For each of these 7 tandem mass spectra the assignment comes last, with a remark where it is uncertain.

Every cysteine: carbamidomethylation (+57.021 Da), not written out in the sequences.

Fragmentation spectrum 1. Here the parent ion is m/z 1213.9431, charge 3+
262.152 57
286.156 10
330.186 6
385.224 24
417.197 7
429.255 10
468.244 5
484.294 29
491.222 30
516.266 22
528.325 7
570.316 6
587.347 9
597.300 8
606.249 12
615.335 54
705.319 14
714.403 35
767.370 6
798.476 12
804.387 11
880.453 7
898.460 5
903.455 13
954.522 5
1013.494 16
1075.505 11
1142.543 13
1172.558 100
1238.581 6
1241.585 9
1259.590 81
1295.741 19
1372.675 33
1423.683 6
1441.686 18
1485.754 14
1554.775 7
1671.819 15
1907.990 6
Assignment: VVWVMVPAGAATQSTIDELGELLSPGDVVVDGGN(+0.98)SR
Reliability: fairly confident
Also possible: none in contention
Modified residues: deamidation on N34; Taxon: Streptomyces rimosus
Assigned peaks:
- y(2), 262.152
- int(VW), 286.156
- int(VMV), 330.186
- b(3), 385.224
- int(WVM), 417.197
- int(PGDVV), 468.244
- b(4), 484.294
- y(5), 491.222
- int(VWVM), 516.266
- y(6), 606.249
- b(5), 615.335
- y(7), 705.319
- b(6), 714.403
- y(8), 804.387
- y(9), 903.455
- y(11), 1075.505
- y(12), 1172.558
- y(13)-H2O, 1241.585
- y(13), 1259.590
- y(14), 1372.675
- y(15), 1485.754
- y(17), 1671.819

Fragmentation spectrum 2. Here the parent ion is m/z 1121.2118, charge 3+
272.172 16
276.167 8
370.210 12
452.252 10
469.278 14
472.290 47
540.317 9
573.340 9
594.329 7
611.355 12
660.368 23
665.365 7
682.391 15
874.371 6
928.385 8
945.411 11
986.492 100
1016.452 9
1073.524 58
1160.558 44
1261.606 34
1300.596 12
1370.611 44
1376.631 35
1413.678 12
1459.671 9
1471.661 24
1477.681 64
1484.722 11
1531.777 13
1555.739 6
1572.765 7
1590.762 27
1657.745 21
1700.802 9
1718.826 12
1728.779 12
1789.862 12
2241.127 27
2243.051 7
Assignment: GVVNVAAAGNSNM(+15.99)DLAAAQLTDTSSPNDSTPVTR at M+1
Reliability: fairly confident
Also possible: GVVNVAAAGN(+0.98)SNM(+15.99)DLAAAQLTDTSSPNDSTPVTR, doubtful; GVVNVAAAGNSN(+0.98)M(+15.99)DLAAAQLTDTSSPNDSTPVTR, doubtful
The 1 Da shift has two readings: isotope or deamidation.
Modified residues: oxidation on M13; Taxon: Streptomyces rimosus
Assigned peaks, taking the likeliest candidate:
- y(2), 276.167
- b(4), 370.210
- b(5)-NH3, 452.252
- b(5), 469.278
- y(4), 472.290
- b(6), 540.317
- y(5), 573.340
- b(7)-NH3, 594.329
- b(7), 611.355
- y(6), 660.368
- b(8)-NH3, 665.365
- b(8), 682.391
- y(9), 986.492
- y(10), 1073.524
- y(11), 1160.558
- y(12), 1261.606
- y(13), 1376.631
- y(14)-H2O, 1459.671
- y(14), 1477.681
- y(15)-H2O, 1572.765
- y(15), 1590.762
- y(16)-H2O, 1700.802
- y(16), 1718.826
- y(17), 1789.862

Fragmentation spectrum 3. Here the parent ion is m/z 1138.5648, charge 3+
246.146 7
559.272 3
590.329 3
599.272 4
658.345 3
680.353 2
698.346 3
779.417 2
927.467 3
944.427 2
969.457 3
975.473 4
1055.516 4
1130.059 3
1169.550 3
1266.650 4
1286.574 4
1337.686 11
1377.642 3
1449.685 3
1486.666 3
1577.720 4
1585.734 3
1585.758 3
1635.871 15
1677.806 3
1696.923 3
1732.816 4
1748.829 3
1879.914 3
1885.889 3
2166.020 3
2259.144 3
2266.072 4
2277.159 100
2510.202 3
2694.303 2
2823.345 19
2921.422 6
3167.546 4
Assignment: GSTELAVWTLHAAPGATSEPHSLNHEEVFVVQ
Reliability: fairly confident
Also possible: none in contention
Modified residues: none; Taxon: Streptomyces rimosus; Specificity: one end was not made by the enzyme
Assigned peaks:
- y(2), 246.146
- b(6), 559.272
- b(7), 658.345
- b(9)-H2O, 927.467
- y(8)-NH3, 969.457
- b(12), 1266.650
- b(13), 1337.686
- y(15)-H2O, 1732.816
- b(19), 1879.914
- b(26), 2694.303
- b(27), 2823.345

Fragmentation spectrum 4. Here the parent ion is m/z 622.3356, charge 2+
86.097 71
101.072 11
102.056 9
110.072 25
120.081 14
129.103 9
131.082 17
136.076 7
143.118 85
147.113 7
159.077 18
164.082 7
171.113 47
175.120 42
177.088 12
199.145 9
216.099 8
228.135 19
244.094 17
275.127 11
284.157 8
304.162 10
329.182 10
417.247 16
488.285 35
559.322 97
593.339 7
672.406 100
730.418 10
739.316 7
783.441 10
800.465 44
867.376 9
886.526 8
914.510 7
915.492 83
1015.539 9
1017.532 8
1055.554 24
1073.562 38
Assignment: GLGTN(+0.98)QIAALER
Reliability: confident
Also possible: none in contention
Modified residues: deamidation on N5; Taxon: Streptomyces rimosus
Assigned peaks:
- imm L/I, 86.097
- imm Q, 101.072
- imm E, 102.056
- int(GT-CO), 131.082
- a(2), 143.118
- int(GT), 159.077
- b(2), 171.113
- y(1), 175.120
- int(N(+0.98)Q-CO), 216.099
- b(3), 228.135
- int(N(+0.98)Q), 244.094
- y(2), 304.162
- b(4), 329.182
- y(3), 417.247
- y(4), 488.285
- y(5), 559.322
- y(6), 672.406
- y(7)-NH3, 783.441
- y(7), 800.465
- y(8), 915.492
- y(10)-H2O, 1055.554
- y(10), 1073.562

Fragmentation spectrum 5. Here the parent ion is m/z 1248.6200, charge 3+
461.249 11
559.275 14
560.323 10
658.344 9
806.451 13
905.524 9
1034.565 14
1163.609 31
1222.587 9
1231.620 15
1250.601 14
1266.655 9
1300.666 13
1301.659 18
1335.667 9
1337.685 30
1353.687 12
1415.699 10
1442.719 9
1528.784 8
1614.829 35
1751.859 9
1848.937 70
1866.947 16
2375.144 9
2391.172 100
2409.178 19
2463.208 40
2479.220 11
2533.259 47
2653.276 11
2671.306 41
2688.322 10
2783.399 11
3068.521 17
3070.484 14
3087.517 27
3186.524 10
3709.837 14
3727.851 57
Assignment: GSTELAVW(+15.99)TLHAAPGATSEPHSLNHEEVFVVQTGR
Reliability: leaning
Also possible: none in contention
Assigned peaks:
- y(4), 461.249
- b(6), 559.275
- y(5), 560.323
- b(7), 658.344
- y(7), 806.451
- y(8), 905.524
- y(9), 1034.565
- y(10), 1163.609
- b(24)(2+), 1222.587
- y(23)(2+), 1231.620
- y(11), 1300.666
- y(11) iso1, 1301.659
- y(25)(2+), 1335.667
- b(13), 1353.687
- y(27)(2+), 1442.719
- y(14), 1614.829
- y(16), 1848.937
- y(22), 2391.172
- y(24), 2533.259
- y(25)-NH3, 2653.276
- y(26), 2783.399
- y(28)-H2O, 3068.521

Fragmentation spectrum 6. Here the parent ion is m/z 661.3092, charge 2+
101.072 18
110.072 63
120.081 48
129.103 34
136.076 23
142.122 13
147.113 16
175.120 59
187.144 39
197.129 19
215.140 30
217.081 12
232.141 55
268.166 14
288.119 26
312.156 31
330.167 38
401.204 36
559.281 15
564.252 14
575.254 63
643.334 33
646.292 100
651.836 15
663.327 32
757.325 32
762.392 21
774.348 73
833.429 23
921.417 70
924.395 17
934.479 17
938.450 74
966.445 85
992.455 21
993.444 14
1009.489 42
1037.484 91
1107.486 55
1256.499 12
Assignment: LTDAFQAGNGN(+0.98)GR
Reliability: fairly confident
Also possible: LTDAFQAGN(+0.98)GNGR, doubtful
The site of the modification is ambiguous.
Modified residues: deamidation on N11; Taxon: Streptomyces rimosus
Assigned peaks, taking the likeliest candidate:
- imm Q, 101.072
- imm F, 120.081
- y(1), 175.120
- a(2), 187.144
- b(2)-H2O, 197.129
- b(2), 215.140
- int(TD), 217.081
- y(2), 232.141
- int(TDA), 288.119
- b(3)-H2O, 312.156
- b(3), 330.167
- b(4), 401.204
- y(6), 575.254
- y(7), 646.292
- y(8)-NH3, 757.325
- y(8), 774.348
- y(9), 921.417
- y(10), 992.455
- y(11), 1107.486

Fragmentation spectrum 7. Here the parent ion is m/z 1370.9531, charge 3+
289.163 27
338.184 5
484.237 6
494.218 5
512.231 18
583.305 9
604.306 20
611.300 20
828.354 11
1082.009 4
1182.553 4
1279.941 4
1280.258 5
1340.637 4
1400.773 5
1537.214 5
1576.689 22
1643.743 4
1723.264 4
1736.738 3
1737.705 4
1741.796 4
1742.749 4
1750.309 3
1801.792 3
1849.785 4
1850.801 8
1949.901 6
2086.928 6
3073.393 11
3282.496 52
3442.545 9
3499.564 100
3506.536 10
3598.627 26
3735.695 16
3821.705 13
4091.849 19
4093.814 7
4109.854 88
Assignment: ICTHVGCPISLYEQQTHHVLCPCHQSTFDLSDGGR at M+1
Reliability: fairly confident
Also possible: none in contention
Modified residues: only the fixed ones; Taxon: Streptomyces rimosus
Assigned peaks:
- y(3), 289.163
- int(THV), 338.184
- y(9)(2+), 484.237
- b(4)-H2O, 494.218
- b(4), 512.231
- a(5), 583.305
- y(6), 604.306
- b(5), 611.300
- b(7), 828.354
- y(11), 1182.553
- y(14), 1576.689
- y(15), 1736.738
- y(30)-NH3(2+), 1741.796
- y(30)(2+), 1750.309
- b(30)-NH3(2+), 1801.792
- y(16), 1849.785
- y(16) iso1, 1850.801
- y(28), 3282.496
- y(29), 3442.545
- y(30), 3499.564
- b(29), 3506.536
- y(31), 3598.627
- y(32), 3735.695
- b(32), 3821.705
- p, 4109.854

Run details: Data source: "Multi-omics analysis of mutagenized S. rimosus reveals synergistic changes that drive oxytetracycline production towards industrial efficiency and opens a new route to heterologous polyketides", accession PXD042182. Organism of origin: Streptomyces rimosus subsp. rimosus. Glass-bead lysis in ammonium bicarbonate, trifluoroethanol, DTT/iodoacetamide, trypsin digestion, SepPak cleanup; nanoLC C18 67 min gradient on Q Exactive Plus, data-dependent top 10 HCD; MaxQuant label-free quantification. Peptides were produced with trypsin as the protease. Note that fragments of known charge are reported as if singly charged.